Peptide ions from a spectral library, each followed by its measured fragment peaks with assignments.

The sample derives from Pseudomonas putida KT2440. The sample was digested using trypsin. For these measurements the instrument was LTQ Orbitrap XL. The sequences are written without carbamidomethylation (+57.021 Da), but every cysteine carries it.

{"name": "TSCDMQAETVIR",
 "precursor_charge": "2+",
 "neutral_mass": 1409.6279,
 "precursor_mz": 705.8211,
 "m_z": [133.043, 161.092, 175.118, 189.087, 244.165, 248.070, 276.064, 288.203, 331.106, 363.095, 464.143, 488.318, 617.363, 688.399, 799.429, 816.454, 947.499, 1062.523, 1222.562],
 "rel_int": [706, 245, 269, 251, 405, 79, 477, 169, 45, 152, 254, 313, 383, 999, 44, 836, 511, 678, 271],
 "assignment": ["immonium C(cam)", "a2", "y1", "b2", "", "int SC", "int CD", "y2", "b3-H2O", "int SCD", "b4", "y4", "y5", "y6", "y7-NH3", "y7", "y8", "y9", "y10"]}
Confidence: near certain, 99%